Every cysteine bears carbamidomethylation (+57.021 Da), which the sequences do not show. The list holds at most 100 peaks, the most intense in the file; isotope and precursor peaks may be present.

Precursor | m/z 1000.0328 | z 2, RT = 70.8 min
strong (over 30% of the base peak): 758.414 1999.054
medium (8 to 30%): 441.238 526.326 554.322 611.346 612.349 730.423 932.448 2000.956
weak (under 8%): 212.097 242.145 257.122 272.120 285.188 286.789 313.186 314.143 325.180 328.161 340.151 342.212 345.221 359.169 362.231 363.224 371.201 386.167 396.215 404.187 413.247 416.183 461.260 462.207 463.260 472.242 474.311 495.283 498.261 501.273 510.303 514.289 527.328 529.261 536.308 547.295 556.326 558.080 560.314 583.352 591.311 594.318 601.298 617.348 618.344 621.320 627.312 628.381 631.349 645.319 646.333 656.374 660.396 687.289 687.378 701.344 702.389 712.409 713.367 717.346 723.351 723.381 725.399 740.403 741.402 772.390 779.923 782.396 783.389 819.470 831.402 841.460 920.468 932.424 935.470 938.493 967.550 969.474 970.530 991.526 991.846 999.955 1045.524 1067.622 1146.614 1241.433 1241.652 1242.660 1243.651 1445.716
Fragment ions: 345.221: y3 +VAR, 717.346: y6 +QED, 831.402: y7 +N, 932.448: y8 +T, 1045.524: y9 +I, 1241.652: y11 +PV, 621.320: y11++, 1445.716: y13 +GF, 723.381: y13++, 779.923: y14++ +L, 257.122: b4, 441.238: b6 +IA, 554.322: b7 +L, 611.346: b8 +G, 758.414: b9 +F, 1067.622: b12 +PVI, 536.308: b7-H2O, 740.403: b9-H2O, 413.247: a6, 583.352: a8, 730.423: a9, 991.526: p-NH3++, 1999.054: p, 313.186: int(AGAI), 612.349: b8 isotope, 741.402: b9-H2O isotope, 1242.660: y11 isotope
Sequence: GAGAIALGFPVITNQEDVAR
Confidence: firm
PTMs: none | Formula: C88H143N25O28 | Calculated mass: 1998.0534 Da | Precursor mass error: -1.2 ppm | Backbone bonds with an ion: 10 of 19 | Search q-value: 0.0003 | Measured neutral mass: 1998.051 Da | Specificity: one end was not made by the enzyme

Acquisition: Proteins were digested with trypsin.